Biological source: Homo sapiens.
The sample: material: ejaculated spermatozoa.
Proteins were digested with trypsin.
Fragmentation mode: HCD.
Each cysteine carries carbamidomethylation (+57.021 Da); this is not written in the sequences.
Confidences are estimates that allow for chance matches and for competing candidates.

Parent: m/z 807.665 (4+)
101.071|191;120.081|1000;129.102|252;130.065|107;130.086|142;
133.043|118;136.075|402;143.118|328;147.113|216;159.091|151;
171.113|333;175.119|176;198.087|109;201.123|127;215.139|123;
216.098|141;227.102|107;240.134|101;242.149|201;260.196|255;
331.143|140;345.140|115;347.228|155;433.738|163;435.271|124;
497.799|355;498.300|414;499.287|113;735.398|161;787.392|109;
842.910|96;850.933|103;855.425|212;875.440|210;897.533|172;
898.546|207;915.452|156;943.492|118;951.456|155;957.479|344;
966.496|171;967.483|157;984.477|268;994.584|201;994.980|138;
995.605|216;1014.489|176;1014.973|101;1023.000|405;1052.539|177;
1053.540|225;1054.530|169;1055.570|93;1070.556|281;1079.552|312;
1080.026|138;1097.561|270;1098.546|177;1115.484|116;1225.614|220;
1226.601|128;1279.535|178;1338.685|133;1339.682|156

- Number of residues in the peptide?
  It contains 29 residues.

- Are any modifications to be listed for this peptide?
  Nope.

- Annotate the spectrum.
  101.071: immonium Q | 120.081: immonium F | 129.102: y1-H2O | 130.086: y1-NH3 | 133.043: immonium C(cam) | 143.118: a2 | 147.113: y1 | 171.113: b2 | 198.087: SQ-H2O internal | 201.123: LS internal | 216.098: SQ internal | 242.149: QL internal | 260.196: y2 | 331.143: CGL internal | 345.140: EQS internal | 347.228: y3 | 499.287: b5 | 850.933: y14++ | 855.425: y7 | 915.452: y15++ | 957.479: b9 | 984.477: y8 | 1014.489: y18-NH3++ | 1023.000: y18++ | 1053.540: b10-NH3 | 1070.556: b10 | 1097.561: y9 | 1225.614: y10

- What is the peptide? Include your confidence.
  #1 VALSQLQCGLLGSAEQSFLQLEQENHSLK (very high, 98%)

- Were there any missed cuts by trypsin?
  Missed sites: 0.

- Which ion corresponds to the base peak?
  The ion immonium F gives the peak at m/z 120.081; it corresponds to the immonium ion of phenylalanine.

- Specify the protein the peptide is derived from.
  Coiled-coil domain-containing protein 188 (CCDC188, H7C350), residues 146 to 174.